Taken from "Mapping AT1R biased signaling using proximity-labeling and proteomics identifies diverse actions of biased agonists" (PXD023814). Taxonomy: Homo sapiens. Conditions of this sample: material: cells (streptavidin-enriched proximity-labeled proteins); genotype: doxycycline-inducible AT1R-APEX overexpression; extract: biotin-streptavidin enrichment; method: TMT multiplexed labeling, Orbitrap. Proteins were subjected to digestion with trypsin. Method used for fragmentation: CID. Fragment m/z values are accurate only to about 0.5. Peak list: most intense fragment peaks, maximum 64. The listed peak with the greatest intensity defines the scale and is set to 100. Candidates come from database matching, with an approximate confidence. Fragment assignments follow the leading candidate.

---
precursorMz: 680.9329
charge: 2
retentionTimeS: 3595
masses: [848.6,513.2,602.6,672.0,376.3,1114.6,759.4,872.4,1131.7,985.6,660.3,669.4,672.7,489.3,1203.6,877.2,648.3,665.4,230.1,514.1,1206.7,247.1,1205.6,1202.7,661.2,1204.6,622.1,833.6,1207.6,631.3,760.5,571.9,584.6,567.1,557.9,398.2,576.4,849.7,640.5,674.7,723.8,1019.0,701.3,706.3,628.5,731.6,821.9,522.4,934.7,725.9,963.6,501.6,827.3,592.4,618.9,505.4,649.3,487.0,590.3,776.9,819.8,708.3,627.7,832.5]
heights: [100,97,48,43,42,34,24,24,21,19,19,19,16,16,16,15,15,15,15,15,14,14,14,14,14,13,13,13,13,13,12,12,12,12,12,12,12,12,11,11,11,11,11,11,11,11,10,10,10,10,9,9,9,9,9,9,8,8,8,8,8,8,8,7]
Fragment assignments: y(1) +K(+229.16) 376.3; y(2) +L 489.3; y(3) +L 602.6; y(5) +FV 848.6; y(6) +D 963.6; b(2) +(+229.16)-PA 398.2; b(3) +D 513.2; b(4) +F 660.3; b(5) +V 759.4; b(7) +LL 985.6; precursor-18^2+ 672.0; b(3) isotope 514.1; b(5) isotope 760.5; y(5) isotope 849.7
Proposed peptide: (+229.16)-PADFVLLK(+229.16)
How sure: 99%
Runners-up: none
Theoretical neutral mass: 1359.8532 Da; Matched intensity: 43%; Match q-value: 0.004; Measured neutral mass: 1359.851 Da; Order not fixed by the main ion series: P1-A2